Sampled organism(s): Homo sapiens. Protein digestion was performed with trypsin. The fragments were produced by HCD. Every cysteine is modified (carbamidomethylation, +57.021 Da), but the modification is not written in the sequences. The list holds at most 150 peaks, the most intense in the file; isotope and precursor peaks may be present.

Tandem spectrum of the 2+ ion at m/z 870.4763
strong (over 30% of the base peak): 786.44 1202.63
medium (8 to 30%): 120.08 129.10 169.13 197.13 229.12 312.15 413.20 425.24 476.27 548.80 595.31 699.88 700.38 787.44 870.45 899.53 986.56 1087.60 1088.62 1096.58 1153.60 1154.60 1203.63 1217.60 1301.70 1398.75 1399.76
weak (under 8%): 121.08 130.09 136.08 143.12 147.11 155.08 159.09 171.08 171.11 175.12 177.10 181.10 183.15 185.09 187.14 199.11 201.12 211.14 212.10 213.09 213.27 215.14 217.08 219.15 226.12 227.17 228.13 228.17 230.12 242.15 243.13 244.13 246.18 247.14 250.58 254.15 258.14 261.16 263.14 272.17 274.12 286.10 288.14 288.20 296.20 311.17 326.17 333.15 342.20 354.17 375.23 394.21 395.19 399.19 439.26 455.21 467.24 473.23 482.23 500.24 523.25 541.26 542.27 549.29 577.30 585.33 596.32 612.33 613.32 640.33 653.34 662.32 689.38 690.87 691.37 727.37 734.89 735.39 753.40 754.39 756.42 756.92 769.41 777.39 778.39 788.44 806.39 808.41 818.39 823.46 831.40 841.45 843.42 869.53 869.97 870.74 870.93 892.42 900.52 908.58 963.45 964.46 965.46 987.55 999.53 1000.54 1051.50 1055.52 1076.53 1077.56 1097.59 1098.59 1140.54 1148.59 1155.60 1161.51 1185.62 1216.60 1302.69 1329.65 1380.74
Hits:
1. LDLPVN[+0.9840]TSIPNVTEVK - 0.99
Modifications: deamidation on N6 | Calculated mass: 1738.9353 Da | Error: +1.6 ppm | Organism: Homo sapiens | Residues whose order the peaks leave open: L1-D2, N11-V12
Fragment ions: y1 = 147.11, y2 = 246.18, y3 = 375.23, y4 = 476.27, y6 = 689.38, y7 = 786.44, y8 = 899.53, y9 = 986.56, y10 = 1087.60, y11 = 1202.63, y12 = 1301.70, y13 = 1398.75, y13^2 = 699.88, y14^2 = 756.42, b2 = 229.12, b3 = 342.20, b4 = 439.26, y1-18 = 129.10, y1-17 = 130.09, y2-18 = 228.17, y7-17 = 769.41, y13-18 = 1380.74, y13-18^2 = 690.87, b11-17 = 1148.59, a2 = 201.12, internal PV-28 = 169.13, internal LP-28 = 183.15, internal PV = 197.13, internal LP = 211.14, internal PN = 212.10, internal N[+0.9840]T = 217.08, internal PNV = 311.17, internal PVN[+0.9840] = 312.15, internal DLP = 326.17, internal PVN[+0.9840]T = 413.20, internal DLPV = 425.24, internal PVN[+0.9840]TS = 500.24, internal PNVTE = 541.26, internal PVN[+0.9840]TSI = 613.32, internal PNVTEV = 640.33, b2 iso1 = 230.12, y13-18^2 iso1 = 691.37, y13^2 iso1 = 700.38, y14^2 iso1 = 756.92, y7 iso1 = 787.44, y7 iso2 = 788.44, y11 iso1 = 1203.63, y13 iso1 = 1399.76